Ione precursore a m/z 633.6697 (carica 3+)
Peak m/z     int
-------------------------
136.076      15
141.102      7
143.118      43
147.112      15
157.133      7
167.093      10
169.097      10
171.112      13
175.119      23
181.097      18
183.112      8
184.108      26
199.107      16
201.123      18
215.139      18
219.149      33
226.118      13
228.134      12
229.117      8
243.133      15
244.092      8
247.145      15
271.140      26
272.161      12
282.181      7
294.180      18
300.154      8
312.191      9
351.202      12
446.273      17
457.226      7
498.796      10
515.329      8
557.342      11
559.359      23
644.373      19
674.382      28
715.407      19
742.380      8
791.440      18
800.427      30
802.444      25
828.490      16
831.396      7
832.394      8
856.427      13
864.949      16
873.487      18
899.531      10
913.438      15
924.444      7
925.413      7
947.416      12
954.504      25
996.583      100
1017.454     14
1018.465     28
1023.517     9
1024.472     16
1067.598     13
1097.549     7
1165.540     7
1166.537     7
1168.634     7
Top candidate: [+57.0215]-LEVERDNLAQDLATVR [high, 85%]
Molecular formula: C79H135N25O29
Precursor error: +0.8 ppm
Matched intensity: 30%
Protein: Glial fibrillary acidic protein (GFAP, P14136)
Taxon: Homo sapiens
Stretches of unproven order: V3-N7, A13-V15
Identified fragments:
ion	m/z
a1	143.12
b1	171.11
y1	175.12
a2	272.16
b2	300.15
y4	446.27
b7^2	457.23
y5	559.36
y6	674.38
y13-NH3^2	742.38
y14^2	800.43
y7	802.44
y15-NH3^2	856.43
y15^2	864.95
y8	873.49
b7	913.44
b9	1097.55

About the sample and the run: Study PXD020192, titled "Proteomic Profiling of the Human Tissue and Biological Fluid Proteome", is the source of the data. Species of origin: Homo sapiens. Label-free LC-MS/MS profiling of the normal human proteome across histologically normal tissues and organs collected at autopsy, combined with biological fluid data from healthy individuals. Tissues were pooled by tissue type and processed in duplicate; the runs here cover two brain regions. Cleaved with trypsin. For these measurements the instrument was Q Exactive HF and fragmentation was done by HCD.